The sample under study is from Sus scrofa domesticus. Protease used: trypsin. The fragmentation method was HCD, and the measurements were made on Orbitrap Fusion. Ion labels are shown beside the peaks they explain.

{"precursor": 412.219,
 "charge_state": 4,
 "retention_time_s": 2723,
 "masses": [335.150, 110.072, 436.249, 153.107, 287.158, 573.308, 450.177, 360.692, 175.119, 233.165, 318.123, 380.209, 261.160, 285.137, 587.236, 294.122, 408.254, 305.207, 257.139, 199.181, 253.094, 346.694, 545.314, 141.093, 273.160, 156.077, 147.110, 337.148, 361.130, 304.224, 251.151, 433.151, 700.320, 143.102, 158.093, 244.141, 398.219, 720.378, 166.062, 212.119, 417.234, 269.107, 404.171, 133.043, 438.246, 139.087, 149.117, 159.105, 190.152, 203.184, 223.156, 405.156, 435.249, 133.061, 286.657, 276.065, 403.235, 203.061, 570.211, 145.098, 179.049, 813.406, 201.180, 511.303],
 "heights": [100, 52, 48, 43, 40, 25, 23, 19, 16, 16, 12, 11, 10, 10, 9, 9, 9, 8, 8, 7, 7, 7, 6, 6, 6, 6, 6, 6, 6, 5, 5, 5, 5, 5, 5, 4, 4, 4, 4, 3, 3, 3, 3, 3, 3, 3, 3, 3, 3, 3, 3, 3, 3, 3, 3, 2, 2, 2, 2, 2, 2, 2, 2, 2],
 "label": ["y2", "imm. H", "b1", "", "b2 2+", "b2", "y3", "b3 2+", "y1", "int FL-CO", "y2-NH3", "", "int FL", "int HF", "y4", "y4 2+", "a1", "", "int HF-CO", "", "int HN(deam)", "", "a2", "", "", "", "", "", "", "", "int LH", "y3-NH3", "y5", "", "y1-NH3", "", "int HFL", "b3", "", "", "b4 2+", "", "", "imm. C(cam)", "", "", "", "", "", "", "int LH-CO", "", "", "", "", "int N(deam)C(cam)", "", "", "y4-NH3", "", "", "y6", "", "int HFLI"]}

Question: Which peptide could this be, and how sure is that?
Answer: (itraq8)-MHFLILHN(deam)C(cam)R
Assignment confidence: confident, 99%

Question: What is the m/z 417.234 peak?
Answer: It is b4 2+ at m/z 417.234: the first 4 residues (MHFL), charge 2+.

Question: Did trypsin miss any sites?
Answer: It has none.

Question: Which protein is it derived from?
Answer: Titin (A0A480SN35), residues 6935 to 6944; it is shared, with other genes numbering 18.

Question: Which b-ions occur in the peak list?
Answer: b1, b2, b3 and b4.